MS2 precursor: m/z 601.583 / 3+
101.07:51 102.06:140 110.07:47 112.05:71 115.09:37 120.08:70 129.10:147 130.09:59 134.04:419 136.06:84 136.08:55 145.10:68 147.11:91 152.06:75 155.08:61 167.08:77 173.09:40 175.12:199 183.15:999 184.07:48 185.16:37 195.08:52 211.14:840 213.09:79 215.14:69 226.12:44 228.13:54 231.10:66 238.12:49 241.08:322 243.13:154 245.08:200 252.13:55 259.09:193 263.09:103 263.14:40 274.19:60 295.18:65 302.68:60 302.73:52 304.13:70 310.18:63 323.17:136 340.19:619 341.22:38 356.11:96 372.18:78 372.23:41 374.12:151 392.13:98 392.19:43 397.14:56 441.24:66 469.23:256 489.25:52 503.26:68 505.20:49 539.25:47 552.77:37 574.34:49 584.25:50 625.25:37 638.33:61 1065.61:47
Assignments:
m/z 147.11: y1+
m/z 310.18: y2+
m/z 539.25: y4+
m/z 213.09: b2+
m/z 129.10: y1-H2O+
m/z 130.09: y1-NH3+
m/z 195.08: b2-H2O+
m/z 397.14: b4-H3PO4+
m/z 625.25: b6-H3PO4+
m/z 102.06: imm E
m/z 136.08: imm Y
Candidate: PDS[+79.9663]DVEEEALVNDYK 0.90
Modifications: phosphorylation on S3
Formula: C73H112N17O34P
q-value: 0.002
Source protein: Eukaryotic translation initiation factor 3 subunit L (NCU06279, Q7SB62)
Residues: 16-30
Species: Neurospora crassa
Specificity: one end was not made by the enzyme

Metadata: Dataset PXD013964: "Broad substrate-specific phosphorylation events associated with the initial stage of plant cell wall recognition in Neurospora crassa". The analysed material came from Neurospora crassa. Sample details: strain: FGSC 2489; genotype: wild type; medium: Vogel's salts, pre-grown on 2% sucrose; treatment: glucomannodextrins; dose: 2 mM; time: 2 minute; extract: IMAC phosphopeptide enrichment. Cleaved with trypsin. The experiment used Q Exactive as its mass spectrometer.